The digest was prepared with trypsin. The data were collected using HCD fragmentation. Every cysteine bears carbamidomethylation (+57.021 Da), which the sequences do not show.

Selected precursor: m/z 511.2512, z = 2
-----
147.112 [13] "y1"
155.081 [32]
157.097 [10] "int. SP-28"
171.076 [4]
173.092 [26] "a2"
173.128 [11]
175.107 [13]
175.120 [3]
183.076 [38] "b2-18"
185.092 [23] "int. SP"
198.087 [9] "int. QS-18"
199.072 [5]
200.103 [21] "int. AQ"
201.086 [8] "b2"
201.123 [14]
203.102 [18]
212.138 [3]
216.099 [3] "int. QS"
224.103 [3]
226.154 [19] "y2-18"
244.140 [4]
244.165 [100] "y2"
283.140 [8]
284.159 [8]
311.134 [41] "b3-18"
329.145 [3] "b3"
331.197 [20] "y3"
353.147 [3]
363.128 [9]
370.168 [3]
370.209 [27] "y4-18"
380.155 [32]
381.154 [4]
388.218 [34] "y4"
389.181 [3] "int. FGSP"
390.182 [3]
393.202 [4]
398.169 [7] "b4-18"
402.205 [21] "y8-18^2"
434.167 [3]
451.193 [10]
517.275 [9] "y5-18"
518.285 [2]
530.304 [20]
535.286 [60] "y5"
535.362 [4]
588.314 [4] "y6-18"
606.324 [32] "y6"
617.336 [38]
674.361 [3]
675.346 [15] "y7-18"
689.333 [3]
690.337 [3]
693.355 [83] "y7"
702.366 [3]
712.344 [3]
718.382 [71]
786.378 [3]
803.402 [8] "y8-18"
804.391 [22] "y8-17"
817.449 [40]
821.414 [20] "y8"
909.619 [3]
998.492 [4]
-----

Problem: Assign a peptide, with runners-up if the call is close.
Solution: EAQSAFGSPK, probability 0.99